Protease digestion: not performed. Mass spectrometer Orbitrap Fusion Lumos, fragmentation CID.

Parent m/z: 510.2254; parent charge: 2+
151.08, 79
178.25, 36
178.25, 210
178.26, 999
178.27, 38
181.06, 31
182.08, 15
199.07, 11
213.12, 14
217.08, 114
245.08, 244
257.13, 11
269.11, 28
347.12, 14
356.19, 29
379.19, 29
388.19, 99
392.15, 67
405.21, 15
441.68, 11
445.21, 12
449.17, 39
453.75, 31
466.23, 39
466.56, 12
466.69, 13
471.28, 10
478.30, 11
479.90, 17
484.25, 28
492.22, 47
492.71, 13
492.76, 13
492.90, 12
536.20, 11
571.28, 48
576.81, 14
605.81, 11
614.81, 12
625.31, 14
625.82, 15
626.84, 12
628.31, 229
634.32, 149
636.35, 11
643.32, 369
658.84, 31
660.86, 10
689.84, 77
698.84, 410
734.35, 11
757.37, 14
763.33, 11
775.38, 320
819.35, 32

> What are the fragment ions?
y2 at 257.13 | y3 at 356.19 | y4 at 484.25 | y5 at 571.28 | y6 at 628.31 | y7 at 775.38 | y7^2 at 388.19 | b2 at 245.08 | b3 at 392.15 | b4 at 449.17 | b5 at 536.20 | b7 at 763.33 | y7-18 at 757.37 | y7-18^2 at 379.19 | a2 at 217.08

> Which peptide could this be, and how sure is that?
DEFGSQVTH (99%)